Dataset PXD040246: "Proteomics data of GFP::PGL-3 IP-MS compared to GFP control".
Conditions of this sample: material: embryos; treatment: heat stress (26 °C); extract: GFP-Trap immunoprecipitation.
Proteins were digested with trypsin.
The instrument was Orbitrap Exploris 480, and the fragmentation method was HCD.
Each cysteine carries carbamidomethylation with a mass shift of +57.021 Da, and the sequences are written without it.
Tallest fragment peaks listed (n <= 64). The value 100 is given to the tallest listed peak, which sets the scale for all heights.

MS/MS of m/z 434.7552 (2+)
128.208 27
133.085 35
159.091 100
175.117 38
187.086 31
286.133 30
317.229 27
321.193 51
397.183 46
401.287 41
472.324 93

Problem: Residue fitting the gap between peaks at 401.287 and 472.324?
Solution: The interval measures 71.037 and matches alanine (A), residue mass 71.037.

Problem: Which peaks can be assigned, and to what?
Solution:
159.091  imm. W
175.117  y1
321.193  y5-NH3 2+
397.183  b3
401.287  y3
472.324  y4

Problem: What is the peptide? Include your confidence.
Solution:
  [Gln->pyro-Glu]-QVWAILR [highly likely]

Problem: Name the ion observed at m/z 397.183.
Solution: The annotation at m/z 397.183 is b3, which stands for the first 3 residues (QVW), charge 1+.

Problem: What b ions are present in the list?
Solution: b3.

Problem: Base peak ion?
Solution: That's imm. W at m/z 159.091, in other words the immonium ion of tryptophan.